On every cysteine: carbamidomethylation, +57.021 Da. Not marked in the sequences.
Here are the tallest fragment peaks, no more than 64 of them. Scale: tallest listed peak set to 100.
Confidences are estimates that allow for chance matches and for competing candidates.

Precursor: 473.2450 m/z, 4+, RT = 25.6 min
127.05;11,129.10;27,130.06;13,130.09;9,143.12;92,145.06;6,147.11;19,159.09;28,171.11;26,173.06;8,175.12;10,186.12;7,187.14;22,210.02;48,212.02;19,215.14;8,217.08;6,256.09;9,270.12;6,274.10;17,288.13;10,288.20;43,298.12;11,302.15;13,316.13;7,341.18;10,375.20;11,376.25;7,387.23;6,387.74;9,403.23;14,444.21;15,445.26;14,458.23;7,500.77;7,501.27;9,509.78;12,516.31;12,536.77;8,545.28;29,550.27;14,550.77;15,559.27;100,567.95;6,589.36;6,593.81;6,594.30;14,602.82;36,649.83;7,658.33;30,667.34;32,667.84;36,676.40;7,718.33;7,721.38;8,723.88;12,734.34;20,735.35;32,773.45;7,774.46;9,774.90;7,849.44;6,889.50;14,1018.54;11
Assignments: 129.10 [y1-H2O], 130.09 [y1-NH3], 143.12 [a2], 147.11 [y1], 159.09 [Imm-W], 171.11 [b2], 256.09 [internal GDT-H2O], 274.10 [internal GDT], 376.25 [y3], 387.74 [y7^2], 444.21 [b5], 445.26 [y8^2], 500.77 [y9-H2O^2], 501.27 [y9-NH3^2], 509.78 [y9^2], 589.36 [y5], 593.81 [y10-H2O^2], 594.30 [y10-NH3^2], 602.82 [y10^2], 658.33 [y11-H2O^2], 667.34 [y11^2], 667.84 [y11^2 iso1], 723.88 [y12^2], 889.50 [y8], 1018.54 [y9]
Proposed sequence: AVGDTIEWEDGKNVTKK
Match confidence: firm
Calculated mass: 1888.9531 Da | Intensity explained: 46% | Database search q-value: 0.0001 | Source protein: Nucleosome assembly protein 1-like 1 (nap-1, Q19007) | Position in protein: 199-215 | Protein's organism: Caenorhabditis elegans | Order not shown by the fragments: A1-V2, G3-T5, G11-K12, N13-V14, T15-K16

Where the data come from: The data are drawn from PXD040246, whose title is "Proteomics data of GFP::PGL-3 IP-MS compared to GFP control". The sample was taken from Caenorhabditis elegans. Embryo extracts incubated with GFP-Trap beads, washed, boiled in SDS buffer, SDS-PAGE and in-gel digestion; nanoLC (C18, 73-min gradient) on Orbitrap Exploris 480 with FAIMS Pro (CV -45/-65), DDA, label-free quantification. Experimental condition: material: embryos; treatment: heat stress (26 °C); extract: GFP-Trap immunoprecipitation. The proteins had been digested by trypsin. The instrument was Orbitrap Exploris 480, and the fragmentation method was HCD.